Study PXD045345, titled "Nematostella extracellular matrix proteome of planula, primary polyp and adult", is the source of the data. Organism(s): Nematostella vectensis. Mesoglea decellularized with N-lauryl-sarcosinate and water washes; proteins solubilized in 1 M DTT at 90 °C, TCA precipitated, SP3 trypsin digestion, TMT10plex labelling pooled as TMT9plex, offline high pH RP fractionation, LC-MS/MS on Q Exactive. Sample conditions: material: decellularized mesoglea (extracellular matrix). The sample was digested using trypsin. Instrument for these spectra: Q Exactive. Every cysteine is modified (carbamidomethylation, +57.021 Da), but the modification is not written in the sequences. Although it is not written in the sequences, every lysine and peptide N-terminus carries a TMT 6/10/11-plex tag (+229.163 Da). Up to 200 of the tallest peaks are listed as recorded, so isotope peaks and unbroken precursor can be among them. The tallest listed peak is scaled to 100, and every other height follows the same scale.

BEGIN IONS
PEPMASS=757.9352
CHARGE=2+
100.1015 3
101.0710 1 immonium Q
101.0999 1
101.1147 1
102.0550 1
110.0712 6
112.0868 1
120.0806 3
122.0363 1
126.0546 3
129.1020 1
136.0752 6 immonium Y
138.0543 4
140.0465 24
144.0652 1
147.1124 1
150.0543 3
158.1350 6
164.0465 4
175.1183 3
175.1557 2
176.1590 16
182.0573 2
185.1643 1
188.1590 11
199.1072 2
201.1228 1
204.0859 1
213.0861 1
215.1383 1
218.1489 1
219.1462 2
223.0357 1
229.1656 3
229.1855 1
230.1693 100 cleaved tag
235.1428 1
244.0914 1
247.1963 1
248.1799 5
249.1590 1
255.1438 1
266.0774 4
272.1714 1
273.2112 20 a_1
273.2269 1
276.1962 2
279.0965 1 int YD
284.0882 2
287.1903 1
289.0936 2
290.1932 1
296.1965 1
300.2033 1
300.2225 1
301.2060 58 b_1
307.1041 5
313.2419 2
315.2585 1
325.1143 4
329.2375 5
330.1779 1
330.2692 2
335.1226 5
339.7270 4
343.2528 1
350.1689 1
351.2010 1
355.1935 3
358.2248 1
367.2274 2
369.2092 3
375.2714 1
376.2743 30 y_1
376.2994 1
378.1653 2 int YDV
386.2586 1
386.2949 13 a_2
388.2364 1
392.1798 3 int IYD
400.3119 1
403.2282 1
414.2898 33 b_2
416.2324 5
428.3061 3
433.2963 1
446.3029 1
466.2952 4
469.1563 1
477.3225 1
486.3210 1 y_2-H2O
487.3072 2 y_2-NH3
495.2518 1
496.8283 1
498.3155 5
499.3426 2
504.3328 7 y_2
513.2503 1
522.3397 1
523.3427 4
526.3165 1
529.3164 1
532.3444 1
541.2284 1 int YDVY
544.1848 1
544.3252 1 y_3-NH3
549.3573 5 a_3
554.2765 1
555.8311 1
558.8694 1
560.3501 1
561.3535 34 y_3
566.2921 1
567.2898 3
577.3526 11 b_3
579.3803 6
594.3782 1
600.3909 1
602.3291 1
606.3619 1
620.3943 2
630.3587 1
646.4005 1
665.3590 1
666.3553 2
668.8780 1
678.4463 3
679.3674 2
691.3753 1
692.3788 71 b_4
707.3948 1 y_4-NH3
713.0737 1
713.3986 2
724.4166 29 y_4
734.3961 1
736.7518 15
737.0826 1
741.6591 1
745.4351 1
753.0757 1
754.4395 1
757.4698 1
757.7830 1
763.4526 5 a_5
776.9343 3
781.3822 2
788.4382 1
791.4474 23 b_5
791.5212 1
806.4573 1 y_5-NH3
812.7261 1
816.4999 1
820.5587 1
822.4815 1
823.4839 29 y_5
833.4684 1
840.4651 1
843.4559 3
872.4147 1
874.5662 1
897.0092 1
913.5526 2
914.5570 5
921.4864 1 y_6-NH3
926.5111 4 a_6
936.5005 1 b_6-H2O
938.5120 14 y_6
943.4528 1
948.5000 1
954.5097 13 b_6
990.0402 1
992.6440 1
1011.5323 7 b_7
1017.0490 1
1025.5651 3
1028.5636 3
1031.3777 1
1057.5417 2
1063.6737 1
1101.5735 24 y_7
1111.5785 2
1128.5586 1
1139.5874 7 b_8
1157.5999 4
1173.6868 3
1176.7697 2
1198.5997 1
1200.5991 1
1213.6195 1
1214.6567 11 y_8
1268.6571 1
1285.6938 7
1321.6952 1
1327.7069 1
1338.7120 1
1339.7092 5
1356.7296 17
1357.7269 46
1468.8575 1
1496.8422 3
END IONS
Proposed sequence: AIYDVYGQK
Est. probability: 99%
Chemical formula: C65[13C]8H113N13[15N]2O19
Theoretical neutral mass: 1513.8546 Da
Intensity explained: 59%
Bond coverage: 8 of 8
Protein match: DnaJ homolog subfamily C member 11 (NEMVEDRAFT_v1g193264, A7ST81)
Protein positions: 76-84
Neutral mass: 1513.856 Da